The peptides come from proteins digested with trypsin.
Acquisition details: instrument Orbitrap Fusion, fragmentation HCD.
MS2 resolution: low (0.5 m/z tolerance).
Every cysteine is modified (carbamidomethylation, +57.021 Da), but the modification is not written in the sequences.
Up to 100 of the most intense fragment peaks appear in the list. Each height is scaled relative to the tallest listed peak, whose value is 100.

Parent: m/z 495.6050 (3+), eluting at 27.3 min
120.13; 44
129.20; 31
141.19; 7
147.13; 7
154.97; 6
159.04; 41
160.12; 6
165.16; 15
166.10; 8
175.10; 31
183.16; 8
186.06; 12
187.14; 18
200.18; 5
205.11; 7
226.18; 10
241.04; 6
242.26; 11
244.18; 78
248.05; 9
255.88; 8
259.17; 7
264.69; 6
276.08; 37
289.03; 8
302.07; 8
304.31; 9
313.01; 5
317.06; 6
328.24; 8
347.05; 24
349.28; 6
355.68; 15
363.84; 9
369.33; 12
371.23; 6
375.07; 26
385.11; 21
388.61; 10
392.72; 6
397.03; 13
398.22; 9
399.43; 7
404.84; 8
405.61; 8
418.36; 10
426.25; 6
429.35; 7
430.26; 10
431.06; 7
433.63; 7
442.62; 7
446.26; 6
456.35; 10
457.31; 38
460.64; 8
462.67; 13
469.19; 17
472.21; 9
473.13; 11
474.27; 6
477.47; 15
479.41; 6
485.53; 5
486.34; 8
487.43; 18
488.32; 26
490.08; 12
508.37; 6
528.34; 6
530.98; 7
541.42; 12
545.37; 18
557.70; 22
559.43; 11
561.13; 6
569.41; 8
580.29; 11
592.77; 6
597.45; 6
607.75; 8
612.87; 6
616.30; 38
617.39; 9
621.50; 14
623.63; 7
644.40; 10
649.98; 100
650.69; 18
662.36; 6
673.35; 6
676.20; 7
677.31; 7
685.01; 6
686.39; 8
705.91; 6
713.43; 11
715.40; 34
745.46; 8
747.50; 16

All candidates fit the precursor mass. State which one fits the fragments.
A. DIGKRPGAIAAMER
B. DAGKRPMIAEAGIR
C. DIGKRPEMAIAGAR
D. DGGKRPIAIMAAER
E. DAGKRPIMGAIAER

The answer is E.

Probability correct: 0.99
Ion assignments:
| m/z | ion |
|---|---|
| 159.04 | a2 |
| 175.10 | y1 |
| 187.14 | b2 |
| 226.18 | b3-H2O |
| 244.18 | b3 |
| 304.31 | y2 |
| 375.07 | y3 |
| 457.31 | y13³⁺ |
| 488.32 | y4 |
| 528.34 | b5 |
| 557.70 | y10²⁺ |
| 559.43 | y5 |
| 616.30 | y6 |
| 617.39 | y6 iso1 |
| 621.50 | y11²⁺ |
| 649.98 | y12²⁺ |
| 747.50 | y7 |